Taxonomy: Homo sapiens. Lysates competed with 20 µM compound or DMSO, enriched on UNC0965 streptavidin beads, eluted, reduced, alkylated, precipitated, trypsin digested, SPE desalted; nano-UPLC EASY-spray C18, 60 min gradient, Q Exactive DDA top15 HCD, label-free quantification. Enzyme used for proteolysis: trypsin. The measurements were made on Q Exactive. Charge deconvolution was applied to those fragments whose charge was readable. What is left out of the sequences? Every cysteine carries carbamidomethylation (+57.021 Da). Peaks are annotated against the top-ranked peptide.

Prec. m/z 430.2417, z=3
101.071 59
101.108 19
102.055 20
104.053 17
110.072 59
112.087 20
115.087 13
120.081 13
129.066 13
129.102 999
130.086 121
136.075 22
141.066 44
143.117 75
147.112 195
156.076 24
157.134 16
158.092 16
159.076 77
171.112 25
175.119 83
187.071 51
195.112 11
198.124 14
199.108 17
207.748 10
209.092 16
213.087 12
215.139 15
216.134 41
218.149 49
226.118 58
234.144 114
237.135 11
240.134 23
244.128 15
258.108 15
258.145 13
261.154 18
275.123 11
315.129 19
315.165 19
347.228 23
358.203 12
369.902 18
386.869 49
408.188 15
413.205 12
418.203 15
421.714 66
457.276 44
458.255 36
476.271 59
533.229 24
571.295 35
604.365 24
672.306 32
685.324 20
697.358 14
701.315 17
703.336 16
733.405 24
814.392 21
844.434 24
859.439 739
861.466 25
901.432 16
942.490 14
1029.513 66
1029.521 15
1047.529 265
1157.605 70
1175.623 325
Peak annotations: y1 147.112 | y2 234.144 | y3 347.228 | y4 476.271 | y5 604.365 | y6 733.405 | y7 861.466 | y9 1047.529 | y10 1175.623 | b8 942.490 | y1-H2O 129.102 | y1-NH3 130.086 | y2-H2O 216.134 | y6-H2O 2+ 358.203 | y7-NH3 844.434 | y9-H2O 1029.521 | y10-H2O 1157.605 | int GEQ 315.129 | int KGE 315.165 | imm Q 101.071 | imm K 101.108 | imm E 102.055
Best match: IKGEQEKELSK
Posterior probability: 99%
Alternatives: none
PTMs: none
Monoisotopic mass: 1287.7034 Da
Error: -0.1 ppm
Intensity explained: 54%
Backbone bonds with an ion: 9 of 10
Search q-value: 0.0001
From protein: STE20-like serine/threonine-protein kinase (SLK, Q9H2G2)
Organism: Homo sapiens
Measured neutral mass: 1287.703 Da
Stretches of unproven order: G3-E4